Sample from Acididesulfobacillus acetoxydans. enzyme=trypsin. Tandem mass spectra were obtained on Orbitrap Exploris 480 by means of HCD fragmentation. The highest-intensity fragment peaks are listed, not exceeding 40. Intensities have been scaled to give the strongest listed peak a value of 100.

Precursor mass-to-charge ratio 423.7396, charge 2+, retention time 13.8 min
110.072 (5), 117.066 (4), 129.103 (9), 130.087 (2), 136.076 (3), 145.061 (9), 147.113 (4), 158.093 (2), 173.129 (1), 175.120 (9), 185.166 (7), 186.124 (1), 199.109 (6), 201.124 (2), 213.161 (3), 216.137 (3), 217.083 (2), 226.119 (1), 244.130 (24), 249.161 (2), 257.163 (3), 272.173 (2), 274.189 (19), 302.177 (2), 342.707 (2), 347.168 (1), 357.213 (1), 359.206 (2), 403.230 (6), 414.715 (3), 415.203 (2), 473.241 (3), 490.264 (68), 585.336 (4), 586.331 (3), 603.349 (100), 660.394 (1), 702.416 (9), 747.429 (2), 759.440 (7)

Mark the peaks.
175.120 = y1, 274.189 = y2, 403.230 = y3, 490.264 = y4, 603.349 = y5, 302.177 = y5 2+, 702.416 = y6, 759.440 = y7, 145.061 = b2, 244.130 = b3, 357.213 = b4, 158.093 = y1-NH3, 257.163 = y2-NH3, 473.241 = y4-NH3, 585.336 = y5-H2O, 342.707 = y6-H2O 2+, 226.119 = b3-H2O, 117.066 = a2, 216.137 = a3, 173.129 = int. LS-CO, 185.166 = int. VL-CO, 201.124 = int. LS, 213.161 = int. VL, 217.083 = int. SE

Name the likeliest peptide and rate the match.
SGVLSEVR (99%)

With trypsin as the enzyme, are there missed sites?
No.

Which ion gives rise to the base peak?
m/z 603.349 corresponds to y5, i.e. the last 5 residues (LSEVR), charge 1+.